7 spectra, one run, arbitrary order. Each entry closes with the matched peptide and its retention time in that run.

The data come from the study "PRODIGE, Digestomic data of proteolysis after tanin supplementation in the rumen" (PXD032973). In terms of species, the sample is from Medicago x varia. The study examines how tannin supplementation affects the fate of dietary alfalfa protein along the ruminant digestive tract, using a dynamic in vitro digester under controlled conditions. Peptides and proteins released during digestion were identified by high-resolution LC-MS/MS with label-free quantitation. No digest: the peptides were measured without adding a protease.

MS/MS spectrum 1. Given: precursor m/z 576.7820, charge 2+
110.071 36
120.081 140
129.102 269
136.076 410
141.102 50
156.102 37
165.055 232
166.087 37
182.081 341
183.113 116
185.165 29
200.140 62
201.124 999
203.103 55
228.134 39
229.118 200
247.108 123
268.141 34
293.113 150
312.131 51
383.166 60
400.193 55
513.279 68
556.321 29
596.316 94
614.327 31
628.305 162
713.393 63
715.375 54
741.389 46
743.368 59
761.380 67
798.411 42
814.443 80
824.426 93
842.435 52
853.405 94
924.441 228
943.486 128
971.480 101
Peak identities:
- 182.08: y1 +Y
- 853.41: y7
- 924.44: y8 +A
- 229.12: b2 +DL
- 513.28: b5 +AGR
- 628.31: b6 +D
- 741.39: b7 +L
- 842.44: b8 +T
- 971.48: b9 +E
- 293.11: y2-H2O
- 824.43: b8-H2O
- 201.12: a2
- 713.39: a7
- 814.44: a8
- 943.49: a9
- 400.19: int(AGRD)
- 136.08: Imm-Y
Top hit: DLAGRDLTEY
Chance of being right: 99%
RT: 20.1 min

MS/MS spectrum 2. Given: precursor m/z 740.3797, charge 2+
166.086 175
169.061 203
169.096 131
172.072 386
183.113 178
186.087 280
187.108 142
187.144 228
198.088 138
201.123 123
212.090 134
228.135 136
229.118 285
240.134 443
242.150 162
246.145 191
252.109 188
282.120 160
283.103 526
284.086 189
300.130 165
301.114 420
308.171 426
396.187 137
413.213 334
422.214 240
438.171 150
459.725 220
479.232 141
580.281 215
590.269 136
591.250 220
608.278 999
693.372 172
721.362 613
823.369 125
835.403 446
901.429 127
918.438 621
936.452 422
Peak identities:
- 246.15: y2 +NL
- 308.17: b3 +LGH
- 422.21: b4 +N
- 479.23: b5 +G
- 608.28: b6 +E
- 721.36: b7 +I
- 835.40: b8 +N
- 936.45: b9 +T
- 228.14: y2-H2O
- 229.12: y2-NH3
- 413.21: y4-H2O
- 590.27: b6-H2O
- 591.25: b6-NH3
- 918.44: b9-H2O
- 459.73: b9-H2O++
- 580.28: a6
- 172.07: int(NG)
- 186.09: int(QG)
- 242.15: int(IQ)
- 252.11: int(HN)
- 283.10: int(NGE-H2O)
- 300.13: int(QGN)
- 301.11: int(NGE)
- 438.17: int(HNGE)
Top hit: LGHNGEINTIQGNL
Chance of being right: 99%
RT: 21.5 min

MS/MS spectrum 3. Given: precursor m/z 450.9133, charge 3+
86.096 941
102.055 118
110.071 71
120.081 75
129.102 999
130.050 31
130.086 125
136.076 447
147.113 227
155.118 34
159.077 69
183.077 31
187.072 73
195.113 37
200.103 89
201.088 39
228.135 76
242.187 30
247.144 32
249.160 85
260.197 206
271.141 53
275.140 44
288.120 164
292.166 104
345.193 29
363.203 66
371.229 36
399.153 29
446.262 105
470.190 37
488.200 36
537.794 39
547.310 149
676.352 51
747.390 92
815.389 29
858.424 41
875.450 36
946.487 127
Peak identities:
- 147.11: y1 +K
- 260.20: y2 +I
- 446.26: y4 +GE
- 547.31: y5 +T
- 676.35: y6 +E
- 747.39: y7 +A
- 875.45: y8 +Q
- 946.49: y9 +A
- 537.79: y10++ +K
- 129.10: y1-H2O
- 130.09: y1-NH3
- 242.19: y2-H2O
- 371.23: y3-H2O
- 858.42: y8-NH3
- 249.16: a2
- 159.08: int(TG)
- 183.08: int(AE-H2O)
- 187.07: int(GE)
- 200.10: int(AQ)
- 201.09: int(AE)
- 271.14: int(AQA)
- 288.12: int(ETG)
- 292.17: int(YK)
- 363.20: int(YKA)
- 86.10: Imm-L/I
- 102.06: Imm-E
- 136.08: Imm-Y
Top hit: IYKAQAETGEIK
Chance of being right: 99%
RT: 9.8 min

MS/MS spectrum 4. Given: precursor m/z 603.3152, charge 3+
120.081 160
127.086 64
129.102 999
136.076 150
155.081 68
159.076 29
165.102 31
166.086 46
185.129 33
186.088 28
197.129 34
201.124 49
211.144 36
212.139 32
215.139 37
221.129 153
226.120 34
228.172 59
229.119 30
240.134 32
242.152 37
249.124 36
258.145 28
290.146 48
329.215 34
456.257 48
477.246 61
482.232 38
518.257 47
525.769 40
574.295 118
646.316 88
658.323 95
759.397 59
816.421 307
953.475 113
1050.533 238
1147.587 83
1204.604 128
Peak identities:
- 290.15: y2 +RD
- 518.26: y4 +VE
- 646.32: y5 +Q
- 759.40: y6 +I
- 816.42: y7 +G
- 953.48: y8 +H
- 477.25: y8++
- 1050.53: y9 +P
- 525.77: y9++
- 1147.59: y10 +P
- 574.30: y10++
- 1204.60: y11 +G
- 228.17: b2 +VK
- 329.22: b3 +T
- 658.32: y12-NH3++
- 211.14: b2-NH3
- 127.09: int(GP-CO)
- 155.08: int(GP)
- 186.09: int(QG)
- 201.12: int(VE-CO)
- 221.13: int(TF-CO)
- 229.12: int(VE)
- 242.15: int(IQ)
- 249.12: int(TF)
- 120.08: Imm-F
Top hit: VKTFQGPPHGIQVERD
Chance of being right: 90%
RT: 14.1 min

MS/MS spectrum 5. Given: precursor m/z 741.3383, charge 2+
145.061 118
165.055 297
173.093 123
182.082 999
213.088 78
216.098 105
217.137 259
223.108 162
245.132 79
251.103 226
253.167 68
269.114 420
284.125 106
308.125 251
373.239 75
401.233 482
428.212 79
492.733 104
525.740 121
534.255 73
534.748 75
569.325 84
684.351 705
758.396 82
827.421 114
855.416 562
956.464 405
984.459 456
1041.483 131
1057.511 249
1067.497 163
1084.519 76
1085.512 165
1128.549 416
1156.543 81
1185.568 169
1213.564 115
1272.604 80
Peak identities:
- 182.08: y1 +Y
- 269.11: y2 +S
- 245.13: b2 +ML
- 401.23: b3 +R
- 569.33: b5 +PA
- 684.35: b6 +D
- 855.42: b8 +GN
- 428.21: b8++
- 984.46: b9 +E
- 492.73: b9++
- 1085.51: b10 +T
- 1156.54: b11 +A
- 1213.56: b12 +G
- 251.10: y2-H2O
- 308.13: y3-H2O
- 1067.50: b10-H2O
- 534.26: b10-H2O++
- 534.75: b10-NH3++
- 217.14: a2
- 373.24: a3
- 827.42: a8
- 956.46: a9
- 1057.51: a10
- 1128.55: a11
- 1185.57: a12
- 145.06: int(GS)
- 173.09: int(TA)
- 216.10: int(AGS)
- 284.13: int(PAD)
Top hit: MLRPADGNETAGSY
Chance of being right: 99%
RT: 12.8 min

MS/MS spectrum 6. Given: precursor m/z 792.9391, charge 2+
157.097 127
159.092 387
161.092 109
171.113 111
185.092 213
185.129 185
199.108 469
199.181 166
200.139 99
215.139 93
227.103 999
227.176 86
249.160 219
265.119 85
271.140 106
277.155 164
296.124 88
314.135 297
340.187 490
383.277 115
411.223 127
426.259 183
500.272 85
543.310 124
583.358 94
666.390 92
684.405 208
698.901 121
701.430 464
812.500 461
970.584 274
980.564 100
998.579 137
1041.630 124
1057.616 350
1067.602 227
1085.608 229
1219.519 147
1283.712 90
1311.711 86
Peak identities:
- 161.09: y2 +AA
- 500.27: y5 +PEL
- 227.18: b2 +II
- 383.28: b3 +R
- 583.36: b5 +EA
- 684.41: b6 +T
- 812.50: b7 +K
- 998.58: b8 +W
- 1085.61: b9 +S
- 543.31: b9++
- 1311.71: b11 +PE
- 666.39: b6-H2O
- 980.56: b8-H2O
- 1067.60: b9-H2O
- 199.18: a2
- 970.58: a8
- 1057.62: a9
- 1283.71: a11
- 296.12: int(SPE-H2O)
- 314.14: int(SPE)
- 340.19: int(PEL)
- 411.22: int(PELA)
- 159.09: Imm-W
Top hit: IIREATKWSPELAA
Chance of being right: 99%
RT: 22.9 min

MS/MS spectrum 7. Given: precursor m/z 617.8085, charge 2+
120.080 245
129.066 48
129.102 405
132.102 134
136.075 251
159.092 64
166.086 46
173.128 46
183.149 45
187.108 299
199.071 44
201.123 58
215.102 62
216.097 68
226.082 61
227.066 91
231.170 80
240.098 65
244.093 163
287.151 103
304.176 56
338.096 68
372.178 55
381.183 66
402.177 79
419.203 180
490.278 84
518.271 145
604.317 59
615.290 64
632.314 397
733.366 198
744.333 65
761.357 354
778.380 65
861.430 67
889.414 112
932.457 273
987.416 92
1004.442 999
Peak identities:
- 132.10: y1 +L
- 231.17: y2 +V
- 304.18: b2 +FR
- 419.20: b3 +D
- 518.27: b4 +V
- 632.31: b5 +N
- 761.36: b6 +E
- 381.18: b6++
- 889.41: b7 +Q
- 1004.44: b8 +D
- 287.15: b2-NH3
- 402.18: b3-NH3
- 615.29: b5-NH3
- 744.33: b6-NH3
- 372.18: b6-H2O++
- 987.42: b8-NH3
- 490.28: a4
- 604.32: a5
- 733.37: a6
- 187.11: int(DV-CO)
- 215.10: int(DV)
- 216.10: int(NE-CO)
- 226.08: int(NE-H2O)
- 244.09: int(NE)
- 120.08: Imm-F
Top hit: FRDVNEQDVL
Chance of being right: 99%
RT: 20.3 min